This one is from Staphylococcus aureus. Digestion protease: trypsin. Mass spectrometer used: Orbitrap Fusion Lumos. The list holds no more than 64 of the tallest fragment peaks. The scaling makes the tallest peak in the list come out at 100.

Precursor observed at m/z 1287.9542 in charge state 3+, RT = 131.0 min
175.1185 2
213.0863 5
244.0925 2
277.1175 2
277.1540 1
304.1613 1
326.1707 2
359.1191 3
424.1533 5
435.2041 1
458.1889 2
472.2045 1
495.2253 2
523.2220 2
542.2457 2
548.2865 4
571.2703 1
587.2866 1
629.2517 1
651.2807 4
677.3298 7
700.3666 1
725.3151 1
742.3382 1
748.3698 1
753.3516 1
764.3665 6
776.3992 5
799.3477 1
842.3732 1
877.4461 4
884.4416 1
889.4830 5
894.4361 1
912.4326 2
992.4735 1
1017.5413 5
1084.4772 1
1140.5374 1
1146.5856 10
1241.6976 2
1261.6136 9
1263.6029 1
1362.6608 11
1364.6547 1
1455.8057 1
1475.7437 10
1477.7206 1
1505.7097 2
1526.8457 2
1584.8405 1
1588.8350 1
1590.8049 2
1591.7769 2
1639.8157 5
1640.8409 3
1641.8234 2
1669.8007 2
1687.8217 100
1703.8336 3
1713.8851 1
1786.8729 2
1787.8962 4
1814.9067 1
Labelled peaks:
175.1185: y1
304.1613: y2
435.2041: y3
548.2865: y4
677.3298: y5
776.3992: y6
889.4830: y7
1017.5413: y8
1146.5856: y9
1261.6136: y10
1362.6608: y11
1475.7437: y12
1687.8217: y14
1786.8729: y15
277.1175: b2
424.1533: b3
523.2220: b4
651.2807: b5
764.3665: b6
877.4461: b7
992.4735: b8
1505.7097: b13
1669.8007: y14-H2O
587.2866: b5-CH4SO
700.3666: b6-CH4SO
495.2253: a4
213.0863: int PD
244.0925: int EN
326.1707: int PDL
359.1191: int DEN
458.1889: int VNED
472.2045: int LDEN
542.2457: int PDLTD
Candidate: FEM[Oxidation]VQILDENGNVVNEDLVPDLTDEQLVELMER
Estimated confidence: 99%
Not ruled out: -
Formula: C165H265N41O61S2; Theoretical neutral mass: 3860.8336 Da; Precursor mass error: +1.9 ppm; Bonds covered: 22 of 32; Protein match: Pyruvate dehydrogenase E1 component subunit alpha (pdhA, P60089); Position in protein: 22-54; Organism: Staphylococcus aureus; Measured neutral mass: 3860.841 Da; Stretches of unproven order: F1-E2, E9-V13, V14-L18, P20-D21